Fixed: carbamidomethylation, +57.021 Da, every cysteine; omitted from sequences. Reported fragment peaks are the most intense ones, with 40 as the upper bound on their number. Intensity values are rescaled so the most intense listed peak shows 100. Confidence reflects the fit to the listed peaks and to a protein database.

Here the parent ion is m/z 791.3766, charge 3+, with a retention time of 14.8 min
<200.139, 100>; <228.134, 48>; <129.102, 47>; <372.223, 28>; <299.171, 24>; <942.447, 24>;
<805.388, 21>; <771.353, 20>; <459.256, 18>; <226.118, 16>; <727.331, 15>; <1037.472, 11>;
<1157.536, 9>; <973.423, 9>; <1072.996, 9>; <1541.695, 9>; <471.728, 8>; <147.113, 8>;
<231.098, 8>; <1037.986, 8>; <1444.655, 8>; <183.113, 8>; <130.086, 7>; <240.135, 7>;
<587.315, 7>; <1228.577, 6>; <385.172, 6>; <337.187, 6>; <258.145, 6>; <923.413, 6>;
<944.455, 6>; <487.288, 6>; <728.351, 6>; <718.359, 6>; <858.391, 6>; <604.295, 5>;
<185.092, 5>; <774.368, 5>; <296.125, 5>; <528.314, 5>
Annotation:
147.113 → y1
372.223 → y3
459.256 → y4
587.315 → y5
718.359 → y6
805.388 → y7
942.447 → y8
471.728 → y8(2+)
1157.536 → y10
1228.577 → y11
1444.655 → y13
1541.695 → y14
771.353 → y14(2+)
858.391 → y16(2+)
973.423 → y18(2+)
1037.472 → y19(2+)
1072.996 → y20(2+)
228.134 → b2
299.171 → b3
528.314 → b5
129.102 → y1-18
130.086 → y1-17
258.145 → y2-17
200.139 → a2
185.092 → internal SP
226.118 → internal PQ
231.098 → internal TE
385.172 → internal PSEA
Possible sequences:
#1 NIAKTESSPSEASQHSMQSPQK	99%
Elemental formula: C96H158N30O38S
Error: +0.2 ppm
Explained intensity: 85%
Bonds covered: 16 of 21
Taxon: Homo sapiens

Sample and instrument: Derived from Homo sapiens. Experimental condition: clinical group: histologically normal; time: fetal; material: ovary; extract: basic reversed-phase peptide fractionation; method: basic reversed-phase fractionation, LTQ Orbitrap Elite; fraction: 24. Proteolytic enzyme: trypsin. Fragmentation was carried out by HCD.